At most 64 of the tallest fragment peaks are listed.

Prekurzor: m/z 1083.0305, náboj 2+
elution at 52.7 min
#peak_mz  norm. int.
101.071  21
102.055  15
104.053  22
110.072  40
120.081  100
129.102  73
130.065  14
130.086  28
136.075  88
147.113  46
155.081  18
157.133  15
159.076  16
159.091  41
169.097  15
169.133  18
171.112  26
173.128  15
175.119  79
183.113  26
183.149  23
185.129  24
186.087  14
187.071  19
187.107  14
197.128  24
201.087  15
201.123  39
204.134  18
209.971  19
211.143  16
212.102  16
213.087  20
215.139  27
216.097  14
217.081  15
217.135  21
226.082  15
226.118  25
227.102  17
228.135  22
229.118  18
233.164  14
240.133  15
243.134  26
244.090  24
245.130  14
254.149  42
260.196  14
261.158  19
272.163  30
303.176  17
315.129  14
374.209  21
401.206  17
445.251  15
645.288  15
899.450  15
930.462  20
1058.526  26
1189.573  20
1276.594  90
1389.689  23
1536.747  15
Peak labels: y(1) (175.12) | y(2) (303.18) | y(3) (374.21) | y(4) (445.25) | y(8) (930.46) | y(9) (1058.53) | y(10) (1189.57) | y(11) (1276.59) | y(12) (1389.69) | y(13) (1536.75) | b(2) (185.13) | b(3) (272.16) | b(3)-H2O (254.15) | a(2) (157.13) | imm. Q (101.07) | imm. E (102.06) | imm. M (104.05) | imm. F (120.08)
Ranking:
1. LASLEDFISMQNEELAAQR	99%
PTMs: none
Monoisotopic mass: 2164.0470 Da
Error: -0.3 ppm
Bonds covered: 12 of 18
Measured neutral mass: 2164.046 Da
Residues the ladder does not order: L1-A2, L4-D6, N12-L15

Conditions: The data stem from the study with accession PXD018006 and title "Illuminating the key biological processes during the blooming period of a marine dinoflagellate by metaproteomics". The sample originates from Prorocentrum donghaiense. Sample conditions: material: cells (field phytoplankton); setting: coastal sea, dinoflagellate bloom area; extract: tryptic peptides, high-pH reversed-phase fraction. Proteolytic enzyme: trypsin. Measured on Q Exactive HF (HCD).